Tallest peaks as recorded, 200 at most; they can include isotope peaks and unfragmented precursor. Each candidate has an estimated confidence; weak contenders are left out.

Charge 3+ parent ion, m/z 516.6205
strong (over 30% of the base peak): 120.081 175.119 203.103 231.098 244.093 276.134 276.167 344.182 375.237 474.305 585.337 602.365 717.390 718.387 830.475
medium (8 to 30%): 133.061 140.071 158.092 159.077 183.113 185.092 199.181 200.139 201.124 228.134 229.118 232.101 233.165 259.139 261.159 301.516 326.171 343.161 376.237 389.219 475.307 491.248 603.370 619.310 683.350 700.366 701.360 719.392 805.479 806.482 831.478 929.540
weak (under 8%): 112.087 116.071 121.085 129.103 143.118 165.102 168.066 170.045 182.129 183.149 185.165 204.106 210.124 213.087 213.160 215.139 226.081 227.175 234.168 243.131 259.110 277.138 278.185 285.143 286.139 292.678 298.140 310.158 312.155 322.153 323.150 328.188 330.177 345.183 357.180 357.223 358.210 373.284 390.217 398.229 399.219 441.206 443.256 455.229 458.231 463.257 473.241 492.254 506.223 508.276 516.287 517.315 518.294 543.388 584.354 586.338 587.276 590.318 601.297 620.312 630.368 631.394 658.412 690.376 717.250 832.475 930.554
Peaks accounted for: immonium R-NH3 = 112.087, immonium F = 120.081, immonium F+i = 121.085, y1-NH3 = 158.092, y1 = 175.119, int VT-H2O = 183.113, int VL-CO = 185.165, int QV-CO = 200.139, int VT = 201.124, a2 = 203.103, a2+i = 204.106, b2-H2O = 213.087, int VL = 213.160, int QV = 228.134, int LD = 229.118, b2 = 231.098, b2+i = 232.101, int IF-CO = 233.165, int IF-CO+i = 234.168, int DQ = 244.093, y2-NH3 = 259.139, int IF = 261.159, int FQ = 276.134, y2 = 276.167, int FQ+i = 277.138, y5-H2O^2 = 292.678, b3-H2O = 326.171, int VLD = 328.188, int DQV = 343.161, b3 = 344.182, b3+i = 345.183, int LDQ = 357.180, y3-H2O = 357.223, y3-NH3 = 358.210, y3 = 375.237, y3+i = 376.237, int IFQ = 389.219, a4 = 463.257, b4-H2O = 473.241, y4 = 474.305, y4+i = 475.307, b4 = 491.248, b4+i = 492.254, y5-H2O = 584.354, y5-NH3 = 585.337, y5-NH3+i = 586.338, b5-H2O = 601.297, y5 = 602.365, y5+i = 603.370, b5 = 619.310, b5+i = 620.312, b6-H2O = 700.366, b6-NH3 = 701.360, y6 = 717.390, y6+i = 718.387, y6+2i = 719.392, y7 = 830.475, y7+i = 831.478, y7+2i = 832.475, y8 = 929.540
Matches:
* TEIFQVLDQVVTR (prob. 0.99)
Calculated mass: 1546.8355 Da; Precursor mass error: +2.7 ppm; Intensity explained: 79%; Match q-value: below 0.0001; Observed mass: 1546.840 Da; Order not fixed by the main ion series: T1-E2

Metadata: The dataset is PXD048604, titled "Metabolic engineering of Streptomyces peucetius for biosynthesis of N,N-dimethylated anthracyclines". Sample species: Streptomyces peucetius subsp. caesius. Enzyme used for proteolysis: trypsin. Mass spectrometer Q Exactive HF, fragmentation HCD.